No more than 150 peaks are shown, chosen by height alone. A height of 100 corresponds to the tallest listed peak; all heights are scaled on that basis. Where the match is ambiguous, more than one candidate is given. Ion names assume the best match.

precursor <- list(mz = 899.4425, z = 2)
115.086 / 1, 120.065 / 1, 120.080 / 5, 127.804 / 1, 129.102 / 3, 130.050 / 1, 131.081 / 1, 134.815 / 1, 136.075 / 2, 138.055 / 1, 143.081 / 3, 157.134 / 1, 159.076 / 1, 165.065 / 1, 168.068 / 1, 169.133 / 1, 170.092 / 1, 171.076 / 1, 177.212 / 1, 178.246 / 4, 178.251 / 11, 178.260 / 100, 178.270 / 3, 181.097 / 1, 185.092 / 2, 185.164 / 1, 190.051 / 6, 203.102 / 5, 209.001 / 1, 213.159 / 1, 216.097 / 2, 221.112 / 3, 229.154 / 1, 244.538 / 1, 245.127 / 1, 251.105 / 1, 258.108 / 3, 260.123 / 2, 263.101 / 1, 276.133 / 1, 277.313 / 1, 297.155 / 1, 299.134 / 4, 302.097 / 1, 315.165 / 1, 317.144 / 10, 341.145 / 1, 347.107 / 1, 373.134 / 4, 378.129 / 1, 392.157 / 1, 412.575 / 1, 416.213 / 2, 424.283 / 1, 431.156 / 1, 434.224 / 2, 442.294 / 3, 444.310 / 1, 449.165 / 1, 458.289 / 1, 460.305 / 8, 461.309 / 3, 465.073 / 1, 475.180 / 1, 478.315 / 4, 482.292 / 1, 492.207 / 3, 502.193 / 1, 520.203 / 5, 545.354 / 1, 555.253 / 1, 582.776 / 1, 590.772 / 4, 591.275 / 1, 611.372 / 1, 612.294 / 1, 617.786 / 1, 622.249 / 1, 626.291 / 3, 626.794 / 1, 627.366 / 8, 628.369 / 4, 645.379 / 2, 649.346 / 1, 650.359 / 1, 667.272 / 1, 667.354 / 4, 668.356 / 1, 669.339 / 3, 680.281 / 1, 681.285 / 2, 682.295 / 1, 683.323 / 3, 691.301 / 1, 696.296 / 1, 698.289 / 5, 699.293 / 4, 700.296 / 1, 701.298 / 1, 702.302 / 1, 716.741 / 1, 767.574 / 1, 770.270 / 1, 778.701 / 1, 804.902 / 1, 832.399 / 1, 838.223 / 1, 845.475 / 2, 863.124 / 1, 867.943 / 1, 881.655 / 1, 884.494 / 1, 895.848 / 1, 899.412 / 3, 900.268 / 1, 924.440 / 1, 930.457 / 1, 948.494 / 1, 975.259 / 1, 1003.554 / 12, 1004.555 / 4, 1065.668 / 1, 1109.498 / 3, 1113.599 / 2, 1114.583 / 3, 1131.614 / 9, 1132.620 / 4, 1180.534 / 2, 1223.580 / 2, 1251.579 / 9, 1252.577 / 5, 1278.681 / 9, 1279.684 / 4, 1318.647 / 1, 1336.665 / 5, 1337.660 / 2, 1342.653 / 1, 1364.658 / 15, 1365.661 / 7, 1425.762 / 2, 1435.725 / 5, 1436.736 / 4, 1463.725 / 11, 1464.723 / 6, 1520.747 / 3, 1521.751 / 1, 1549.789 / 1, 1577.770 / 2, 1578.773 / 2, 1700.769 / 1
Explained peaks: y1 120.065, y2 221.112, y5 434.224, y9 845.475, y11 1003.554, y12 1131.614, y13 1278.681, b2 143.081, b3 258.108, b4 373.134, b5 520.203, b6 667.272, b10 1109.498, b10(2+) 555.253, b11 1180.534, b11(2+) 590.772, b12 1251.579, b12(2+) 626.291, b13 1364.658, b14 1463.725, b15 1520.747, b16 1577.770, y2-H2O 203.102, y3-H2O 260.123, y4-H2O 317.144, y5-H2O 416.213, y12-H2O 1113.599, y12-NH3 1114.583, b5-H2O 502.193, a2 115.086, a5 492.207, a12 1223.580, a13 1336.665, a14 1435.725, GGT internal 216.097, ADD internal 302.097, VGGT internal 315.165, DDF internal 378.129, ADDF internal 449.165, F immonium 120.080, b11(2+) isotope 591.275, b12(2+) isotope 626.794, y11 isotope 1004.555, y12 isotope 1132.620, b12 isotope 1252.577, y13 isotope 1279.684, a13 isotope 1337.660, b13 isotope 1365.661, a14 isotope 1436.736, b14 isotope 1464.723, b15 isotope 1521.751, b16 isotope 1578.773
Best match: AADDFFQGTRAALVGGTT
Est. probability: 99%
Not ruled out: none in contention
Mods: none | Chemical formula: C78H120N22O27 | Matched intensity: 44% | Bond coverage: 15 of 17 | Protein: Dihydropyrimidinase-related protein 1 (CRMP1, Q14194) | Taxon: Homo sapiens | Precursor neutral mass: 1796.870 Da | Residues the ladder does not order: G8-T9

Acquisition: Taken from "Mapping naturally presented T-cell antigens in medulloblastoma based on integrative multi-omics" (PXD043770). The sample was prepared from Homo sapiens. Experimental condition: material: brain tumor tissue; clinical group: medulloblastoma; extract: HLA class II immunoprecipitation (Tü39 and L243). Digestion enzyme: none used. The spectra come from Orbitrap Fusion Lumos, and fragmentation was by HCD.